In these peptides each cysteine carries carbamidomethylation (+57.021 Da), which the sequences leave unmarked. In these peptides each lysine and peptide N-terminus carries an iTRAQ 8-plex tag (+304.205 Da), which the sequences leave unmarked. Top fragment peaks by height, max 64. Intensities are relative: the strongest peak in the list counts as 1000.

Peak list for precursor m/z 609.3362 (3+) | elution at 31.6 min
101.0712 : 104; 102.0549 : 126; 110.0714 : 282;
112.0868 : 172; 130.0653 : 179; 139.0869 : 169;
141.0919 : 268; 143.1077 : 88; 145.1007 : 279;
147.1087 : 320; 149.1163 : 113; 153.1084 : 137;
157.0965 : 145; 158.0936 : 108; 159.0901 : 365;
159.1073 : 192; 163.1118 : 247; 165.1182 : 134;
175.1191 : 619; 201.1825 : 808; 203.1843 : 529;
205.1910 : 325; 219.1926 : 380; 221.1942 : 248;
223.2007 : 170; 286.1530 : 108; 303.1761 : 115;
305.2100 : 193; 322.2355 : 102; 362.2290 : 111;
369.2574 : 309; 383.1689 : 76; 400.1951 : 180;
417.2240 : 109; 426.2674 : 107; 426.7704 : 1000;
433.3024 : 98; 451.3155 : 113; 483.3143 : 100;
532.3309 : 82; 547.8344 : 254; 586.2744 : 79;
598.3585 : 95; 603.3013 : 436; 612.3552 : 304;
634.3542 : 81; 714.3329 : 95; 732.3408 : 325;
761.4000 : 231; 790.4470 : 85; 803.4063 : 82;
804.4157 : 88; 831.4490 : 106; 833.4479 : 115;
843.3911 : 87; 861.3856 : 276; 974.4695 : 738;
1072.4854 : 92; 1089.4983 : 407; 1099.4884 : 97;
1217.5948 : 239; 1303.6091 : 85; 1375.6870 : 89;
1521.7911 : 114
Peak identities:
Q immonium 101.07
E immonium 102.05
R-NH3 immonium 112.09
y1-NH3 158.09
W immonium 159.09
y1 175.12
y2-NH3 286.15
y2 303.18
intact tag 305.21
b1^2 369.26
y3-NH3 400.20
y3 417.22
b2^2 426.77
b3^2 483.31
b4^2 547.83
y4-NH3 586.27
y4 603.30
b5^2 612.36
y5-H2O 714.33
y5 732.34
y6 861.39
y7 974.47
y8-NH3 1072.49
y8 1089.50
Sequence: KDLEEWNQR
Confidence in the match: 99%
Mods: only the fixed ones; Formula: C66[13C]14H128N22[15N]2O24; Calculated monoisotopic mass: 1824.9944 Da; Error: -4.2 ppm; Matched intensity: 48%; Backbone bonds with an ion: 8 of 8; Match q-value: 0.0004; Species: Capra hircus

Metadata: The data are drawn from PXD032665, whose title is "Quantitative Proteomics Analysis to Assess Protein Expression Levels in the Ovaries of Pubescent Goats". organism=Capra hircus. Experimental condition: strain: Anhui white goat; material: ovary; itraq mix: prepubertal and pubertal ovaries. Cleavage enzyme: trypsin. Acquired on Q Exactive HF.